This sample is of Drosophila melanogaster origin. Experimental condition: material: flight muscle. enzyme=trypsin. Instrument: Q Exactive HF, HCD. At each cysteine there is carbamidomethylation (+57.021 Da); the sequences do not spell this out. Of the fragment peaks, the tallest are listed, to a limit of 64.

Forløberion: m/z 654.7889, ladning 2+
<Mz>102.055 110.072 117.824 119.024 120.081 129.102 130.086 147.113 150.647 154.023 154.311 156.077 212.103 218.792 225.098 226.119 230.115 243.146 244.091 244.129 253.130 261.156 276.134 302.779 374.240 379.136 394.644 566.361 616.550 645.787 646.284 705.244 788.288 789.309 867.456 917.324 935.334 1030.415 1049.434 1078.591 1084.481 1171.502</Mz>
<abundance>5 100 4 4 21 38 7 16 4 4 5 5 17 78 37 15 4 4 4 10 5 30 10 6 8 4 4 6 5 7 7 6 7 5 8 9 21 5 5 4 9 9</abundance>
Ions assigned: 147.11: y1+, 261.16: y2+, 374.24: y3+, 1084.48: y9+, 1171.50: y10+, 225.10: b2+, 705.24: b6+, 935.33: b8+, 129.10: y1-H2O+, 130.09: y1-NH3+, 243.15: y2-H2O+, 244.13: y2-NH3+, 788.29: b7-H2O+, 394.64: b7-H2O++, 917.32: b8-H2O+, 1030.42: b9-H2O+, 645.79: p-H2O++, 646.28: p-NH3++, 102.06: E immonium, 110.07: H immonium
Suggested sequence: HSSDDYTEINK
How sure: 0.99
Lower-ranked matches: n/a
PTMs: none | Calculated mass: 1307.5630 Da | Bonds covered: 6 of 10 | Order not fixed by the main ion series: S3-Y6, T7-E8